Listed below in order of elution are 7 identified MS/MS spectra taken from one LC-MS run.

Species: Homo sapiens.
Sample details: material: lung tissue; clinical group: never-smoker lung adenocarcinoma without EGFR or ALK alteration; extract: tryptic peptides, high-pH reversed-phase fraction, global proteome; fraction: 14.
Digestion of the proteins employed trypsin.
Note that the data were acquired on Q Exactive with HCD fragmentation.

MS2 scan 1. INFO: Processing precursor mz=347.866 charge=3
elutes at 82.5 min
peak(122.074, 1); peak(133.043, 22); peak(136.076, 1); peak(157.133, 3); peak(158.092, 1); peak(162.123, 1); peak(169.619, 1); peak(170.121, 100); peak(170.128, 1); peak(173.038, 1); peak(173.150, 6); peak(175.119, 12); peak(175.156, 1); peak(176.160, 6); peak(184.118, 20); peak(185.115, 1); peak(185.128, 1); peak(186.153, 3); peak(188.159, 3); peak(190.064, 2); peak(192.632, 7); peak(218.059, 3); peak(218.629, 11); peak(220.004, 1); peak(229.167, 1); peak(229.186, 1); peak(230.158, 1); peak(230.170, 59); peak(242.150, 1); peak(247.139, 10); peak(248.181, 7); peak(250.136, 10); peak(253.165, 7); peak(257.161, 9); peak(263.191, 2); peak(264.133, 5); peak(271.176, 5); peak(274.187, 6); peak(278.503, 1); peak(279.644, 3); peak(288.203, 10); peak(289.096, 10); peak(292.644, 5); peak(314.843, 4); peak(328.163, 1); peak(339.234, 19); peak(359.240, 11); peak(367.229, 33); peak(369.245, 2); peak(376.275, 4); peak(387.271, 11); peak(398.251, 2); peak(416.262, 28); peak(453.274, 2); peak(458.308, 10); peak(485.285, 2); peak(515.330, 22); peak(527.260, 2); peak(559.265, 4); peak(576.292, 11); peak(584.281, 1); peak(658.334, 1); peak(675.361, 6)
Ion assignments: 274.19: y2 +RV, 387.27: y3 +L, 458.31: y4 +A, 515.33: y5 +G, 675.36: y6 +C[Carbamidomethyl], 367.23: b1 +[TMT6plex]-H, 184.12: b1^2, 527.26: b2 +C[Carbamidomethyl], 264.13: b2^2, 584.28: b3 +G, 292.64: b3^2, 328.16: b4^2 +A, 257.16: y2-NH3, 658.33: y6-NH3, 339.23: a1, 242.15: internal GAL, 289.10: internal C[Carbamidomethyl]GA, 398.25: internal GALR, 133.04: immonium C(cam), 230.17: tag ion
Best candidate: [TMT6plex]-HC[Carbamidomethyl]GALRV
Posterior probability: 0.95

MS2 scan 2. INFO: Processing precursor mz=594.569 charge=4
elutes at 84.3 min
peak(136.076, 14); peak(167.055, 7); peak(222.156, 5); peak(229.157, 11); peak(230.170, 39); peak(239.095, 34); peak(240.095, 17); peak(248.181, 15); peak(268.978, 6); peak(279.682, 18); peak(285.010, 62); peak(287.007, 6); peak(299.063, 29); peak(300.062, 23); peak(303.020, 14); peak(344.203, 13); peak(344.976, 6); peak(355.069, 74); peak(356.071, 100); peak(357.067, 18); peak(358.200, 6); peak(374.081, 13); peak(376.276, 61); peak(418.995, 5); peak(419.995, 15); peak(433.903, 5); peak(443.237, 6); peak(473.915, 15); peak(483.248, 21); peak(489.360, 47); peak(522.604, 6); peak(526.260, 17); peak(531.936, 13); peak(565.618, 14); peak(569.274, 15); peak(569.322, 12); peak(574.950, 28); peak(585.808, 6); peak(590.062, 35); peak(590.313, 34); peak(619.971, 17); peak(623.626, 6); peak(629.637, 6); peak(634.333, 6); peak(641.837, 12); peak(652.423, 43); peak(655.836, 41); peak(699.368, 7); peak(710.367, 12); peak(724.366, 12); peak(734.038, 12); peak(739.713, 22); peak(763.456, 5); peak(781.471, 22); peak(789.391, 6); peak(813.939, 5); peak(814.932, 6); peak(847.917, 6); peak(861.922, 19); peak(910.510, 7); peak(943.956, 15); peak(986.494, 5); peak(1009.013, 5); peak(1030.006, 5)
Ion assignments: 376.28: y1 +K[TMT6plex], 489.36: y2 +L, 652.42: y3 +Y, 781.47: y4 +E, 910.51: y5 +E, 229.16: b2^2 +[TMT6plex]-AR, 358.20: b4^2 +EE, 443.24: b9^3, 531.94: b11^3 +HE, 861.92: b12^2 +E, 574.95: b12^3, 763.46: y4-H2O, 569.32: b3-NH3, 655.84: b9-NH3^2, 724.37: b10-NH3^2, 590.06: precursor-NH3^4, 136.08: immonium Y, 230.17: tag ion, 590.31: precursor-NH3^4+i
Best candidate: [TMT6plex]-AREEQAQREHEEYLK[TMT6plex] via the M+1 peak
Posterior probability: 0.99

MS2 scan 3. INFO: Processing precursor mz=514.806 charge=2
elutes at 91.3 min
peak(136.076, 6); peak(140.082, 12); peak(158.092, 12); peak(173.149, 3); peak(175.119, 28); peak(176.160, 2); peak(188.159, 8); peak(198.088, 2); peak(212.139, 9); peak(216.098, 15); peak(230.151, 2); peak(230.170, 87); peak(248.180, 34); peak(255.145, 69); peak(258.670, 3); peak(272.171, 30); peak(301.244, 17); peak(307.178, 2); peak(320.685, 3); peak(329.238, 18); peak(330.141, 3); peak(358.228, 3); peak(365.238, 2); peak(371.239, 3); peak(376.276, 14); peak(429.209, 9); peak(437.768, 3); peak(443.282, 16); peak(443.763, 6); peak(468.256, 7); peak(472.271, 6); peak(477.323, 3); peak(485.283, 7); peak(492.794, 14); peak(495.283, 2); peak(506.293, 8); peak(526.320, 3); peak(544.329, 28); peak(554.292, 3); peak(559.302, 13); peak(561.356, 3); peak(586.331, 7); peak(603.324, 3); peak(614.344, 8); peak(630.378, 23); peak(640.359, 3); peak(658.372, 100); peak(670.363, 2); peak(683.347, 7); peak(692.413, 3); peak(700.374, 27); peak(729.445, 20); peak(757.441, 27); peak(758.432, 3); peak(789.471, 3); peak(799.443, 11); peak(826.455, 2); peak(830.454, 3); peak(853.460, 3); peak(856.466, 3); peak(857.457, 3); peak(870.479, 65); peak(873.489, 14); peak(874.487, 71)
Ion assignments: 175.12: y1 +R, 272.17: y2 +P, 371.24: y3 +V, 485.28: y4 +N, 586.33: y5 +T, 700.37: y6 +N, 329.24: b1 +[TMT6plex]-V, 443.28: b2 +N, 544.33: b3 +T, 658.37: b4 +N, 757.44: b5 +V, 158.09: y1-NH3, 255.15: y2-NH3, 468.26: y4-NH3, 683.35: y6-NH3, 526.32: b3-H2O, 640.36: b4-H2O, 301.24: a1, 630.38: a4, 729.45: a5, 506.29: precursor-NH3^2, 198.09: internal NT-H2O, 216.10: internal NT, 330.14: internal NTN, 429.21: internal NTNV, 230.17: tag ion
Best candidate: [TMT6plex]-VNTNVPR
Posterior probability: 0.99

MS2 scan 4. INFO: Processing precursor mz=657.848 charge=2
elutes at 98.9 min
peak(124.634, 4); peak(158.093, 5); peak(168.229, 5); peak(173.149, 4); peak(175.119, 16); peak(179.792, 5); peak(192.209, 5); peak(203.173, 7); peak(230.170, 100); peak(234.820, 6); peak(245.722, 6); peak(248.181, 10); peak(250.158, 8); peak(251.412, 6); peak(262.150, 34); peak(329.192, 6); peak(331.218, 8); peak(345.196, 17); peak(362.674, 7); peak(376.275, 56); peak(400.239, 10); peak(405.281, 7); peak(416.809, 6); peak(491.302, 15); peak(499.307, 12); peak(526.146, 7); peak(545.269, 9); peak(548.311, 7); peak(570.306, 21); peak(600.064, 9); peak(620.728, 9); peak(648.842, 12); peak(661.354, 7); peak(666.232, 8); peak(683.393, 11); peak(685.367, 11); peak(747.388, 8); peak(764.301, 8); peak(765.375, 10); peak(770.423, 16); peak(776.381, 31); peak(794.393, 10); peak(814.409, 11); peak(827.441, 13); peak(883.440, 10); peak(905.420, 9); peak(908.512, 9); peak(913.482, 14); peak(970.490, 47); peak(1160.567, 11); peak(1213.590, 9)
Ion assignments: 175.12: y1 +R, 262.15: y2 +S, 545.27: y5 +GPQ[Deamidated], 913.48: y9, 970.49: y10 +G, 345.20: b1 +[TMT6plex]-D, 570.31: b4 +GPA, 683.39: b5 +L, 770.42: b6 +S, 827.44: b7 +G, 158.09: y1-NH3, 648.84: precursor-H2O^2, 230.17: tag ion
Best candidate: [TMT6plex]-DGPALSGPQ[Deamidated]SR
Posterior probability: 0.98

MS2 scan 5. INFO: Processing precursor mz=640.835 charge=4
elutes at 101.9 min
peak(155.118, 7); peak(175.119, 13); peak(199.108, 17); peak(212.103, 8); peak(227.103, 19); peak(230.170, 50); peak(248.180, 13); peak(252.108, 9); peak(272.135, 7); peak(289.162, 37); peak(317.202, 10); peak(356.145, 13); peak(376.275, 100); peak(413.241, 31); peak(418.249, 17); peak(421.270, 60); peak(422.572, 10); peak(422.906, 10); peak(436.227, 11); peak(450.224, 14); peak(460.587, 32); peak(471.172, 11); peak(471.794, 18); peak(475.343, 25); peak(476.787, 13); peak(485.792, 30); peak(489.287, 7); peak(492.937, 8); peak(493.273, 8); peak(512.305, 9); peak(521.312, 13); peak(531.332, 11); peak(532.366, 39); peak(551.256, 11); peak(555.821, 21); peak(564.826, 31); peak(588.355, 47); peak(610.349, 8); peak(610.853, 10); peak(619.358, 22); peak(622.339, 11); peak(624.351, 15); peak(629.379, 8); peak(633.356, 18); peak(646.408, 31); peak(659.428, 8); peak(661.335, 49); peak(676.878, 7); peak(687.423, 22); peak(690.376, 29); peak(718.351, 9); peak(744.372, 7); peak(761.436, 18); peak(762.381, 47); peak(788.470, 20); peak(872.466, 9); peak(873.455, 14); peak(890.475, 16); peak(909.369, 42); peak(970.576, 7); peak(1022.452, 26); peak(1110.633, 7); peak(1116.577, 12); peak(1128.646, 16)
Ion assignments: 376.28: y1 +K[TMT6plex], 475.34: y2 +V, 532.37: y3 +G, 646.41: y4 +N, 761.44: y5 +D, 890.48: y6 +E, 1116.58: y8 +PE, 317.20: b1 +[TMT6plex]-S, 418.25: b2 +T, 531.33: b3 +I, 588.36: b4 +G, 687.42: b5 +V, 629.38: y4-NH3, 872.47: y6-H2O, 873.46: y6-NH3, 970.58: b8-CH4SO, 1128.65: b10-CH4SO, 659.43: a5, 356.15: internal PEE, 471.17: internal PEED, 230.17: tag ion
Best candidate: [TMT6plex]-STIGVM[Oxidation]VTASHNPEEDNGVK[TMT6plex] via the M+1 peak
Posterior probability: 0.95

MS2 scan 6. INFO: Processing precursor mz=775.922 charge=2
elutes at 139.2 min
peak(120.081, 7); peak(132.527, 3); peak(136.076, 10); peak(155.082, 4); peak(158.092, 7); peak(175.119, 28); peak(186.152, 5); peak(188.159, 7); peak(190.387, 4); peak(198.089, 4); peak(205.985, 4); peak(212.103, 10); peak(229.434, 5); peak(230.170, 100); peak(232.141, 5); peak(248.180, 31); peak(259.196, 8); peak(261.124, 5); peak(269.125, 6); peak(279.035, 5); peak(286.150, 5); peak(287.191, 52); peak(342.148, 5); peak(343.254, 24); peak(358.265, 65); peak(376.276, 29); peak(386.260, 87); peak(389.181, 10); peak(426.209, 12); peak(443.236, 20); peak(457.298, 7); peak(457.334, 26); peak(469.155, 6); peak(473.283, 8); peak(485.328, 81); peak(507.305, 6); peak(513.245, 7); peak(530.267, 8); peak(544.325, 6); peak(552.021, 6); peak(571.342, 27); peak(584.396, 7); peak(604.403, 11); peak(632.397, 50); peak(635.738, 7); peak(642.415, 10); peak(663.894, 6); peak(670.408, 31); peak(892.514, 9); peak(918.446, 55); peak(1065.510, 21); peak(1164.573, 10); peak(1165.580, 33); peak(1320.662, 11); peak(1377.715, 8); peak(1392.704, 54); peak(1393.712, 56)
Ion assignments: 175.12: y1 +R, 232.14: y2 +G, 443.24: y4 +PN, 530.27: y5 +S, 918.45: y8 +PYQ, 1065.51: y9 +F, 1164.57: y10 +V, 287.19: b1 +[TMT6plex]-G, 386.26: b2 +V, 485.33: b3 +V, 632.40: b4 +F, 892.51: b6 +PY, 158.09: y1-NH3, 426.21: y4-NH3, 513.25: y5-NH3, 259.20: a1, 358.27: a2, 457.33: a3, 604.40: a4, 212.10: internal PN, 261.12: internal PY, 269.13: internal PNG, 389.18: internal PYQ, 120.08: immonium F, 136.08: immonium Y, 230.17: tag ion, 1165.58: y10+i
Best candidate: [TMT6plex]-GVVFPYQSPNGR via the M+1 peak
Posterior probability: 0.99

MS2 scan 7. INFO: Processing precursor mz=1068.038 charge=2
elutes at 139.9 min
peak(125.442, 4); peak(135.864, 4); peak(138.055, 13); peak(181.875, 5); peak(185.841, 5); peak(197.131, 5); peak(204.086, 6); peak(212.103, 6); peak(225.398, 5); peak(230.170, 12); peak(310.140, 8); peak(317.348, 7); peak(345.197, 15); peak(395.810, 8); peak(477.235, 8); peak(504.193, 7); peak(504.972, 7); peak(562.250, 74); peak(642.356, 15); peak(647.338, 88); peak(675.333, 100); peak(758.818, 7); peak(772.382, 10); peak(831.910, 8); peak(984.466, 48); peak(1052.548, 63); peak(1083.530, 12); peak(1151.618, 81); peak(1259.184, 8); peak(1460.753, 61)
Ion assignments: 642.36: y6, 1052.55: y10, 1151.62: y11 +V, 1460.75: y14 +PPD, 345.20: b1 +[TMT6plex]-D, 562.25: b3 +C[Carbamidomethyl]G, 675.33: b4 +L, 772.38: b5 +P, 984.47: b7 +PD, 1083.53: b8 +V, 477.24: a2, 647.34: a4, 197.13: internal VP, 212.10: internal PN, 310.14: internal PPD, 230.17: tag ion
Best candidate: [TMT6plex]-DC[Carbamidomethyl]GLPPDVPNAQPALEGR
Posterior probability: 0.90